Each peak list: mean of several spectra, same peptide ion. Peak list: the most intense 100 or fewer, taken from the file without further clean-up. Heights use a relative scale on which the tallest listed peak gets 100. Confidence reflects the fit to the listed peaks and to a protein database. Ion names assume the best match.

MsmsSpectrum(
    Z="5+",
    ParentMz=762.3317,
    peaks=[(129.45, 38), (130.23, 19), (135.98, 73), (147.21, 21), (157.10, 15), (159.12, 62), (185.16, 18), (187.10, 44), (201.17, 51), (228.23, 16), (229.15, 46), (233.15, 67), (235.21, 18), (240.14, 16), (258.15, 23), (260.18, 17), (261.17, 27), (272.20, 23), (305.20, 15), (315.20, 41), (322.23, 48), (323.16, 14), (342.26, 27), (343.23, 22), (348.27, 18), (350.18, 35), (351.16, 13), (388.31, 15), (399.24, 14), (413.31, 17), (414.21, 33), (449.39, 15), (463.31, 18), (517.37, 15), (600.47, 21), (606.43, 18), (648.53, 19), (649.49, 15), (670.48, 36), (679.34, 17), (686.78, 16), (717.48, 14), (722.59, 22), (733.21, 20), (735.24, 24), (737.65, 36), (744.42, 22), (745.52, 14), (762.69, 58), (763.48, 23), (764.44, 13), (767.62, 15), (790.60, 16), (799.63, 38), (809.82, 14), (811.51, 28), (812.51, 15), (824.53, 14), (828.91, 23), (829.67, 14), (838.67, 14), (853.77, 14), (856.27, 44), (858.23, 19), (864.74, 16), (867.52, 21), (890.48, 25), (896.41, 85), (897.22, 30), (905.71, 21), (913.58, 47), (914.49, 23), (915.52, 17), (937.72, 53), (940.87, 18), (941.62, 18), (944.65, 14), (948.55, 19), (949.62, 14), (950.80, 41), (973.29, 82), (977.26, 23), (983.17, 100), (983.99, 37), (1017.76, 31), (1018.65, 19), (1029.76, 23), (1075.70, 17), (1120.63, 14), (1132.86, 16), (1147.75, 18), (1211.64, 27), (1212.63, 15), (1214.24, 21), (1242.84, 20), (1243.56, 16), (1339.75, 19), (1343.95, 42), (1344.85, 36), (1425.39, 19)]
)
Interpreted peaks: y1 (147.21), y2 (260.18), y3 (388.31), y4 (517.37), y5 (648.53), y6 (811.51), y7 (948.55), y9 (1120.63), y12^2 (722.59), y17^2 (1017.76), y19^2 (1132.86), y20^2 (1214.24), y21^2 (1242.84), y21^3 (828.91), y23^2 (1343.95), y23^3 (896.41), y24^2 (1425.39), y24^3 (950.80), y25^3 (983.17), b2 (187.10), b3 (258.15), b4 (315.20), b5 (414.21), b6 (600.47), b3-H2O (240.14), Y immonium (135.98), W immonium (159.12), y6 M+1 (812.51), y7 M+1 (949.62)
Plausible peptides: {"DAAGVWYVPYSDGYDDGFDRDAHDATHYMEQIK": "99%"}
PTMs: none | Cleavages seen: 21 of 32

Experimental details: The sample was obtained from Zea mays. The method of fragmentation was HCD. Fragments were measured at unit resolution, so match them within 0.5 m/z.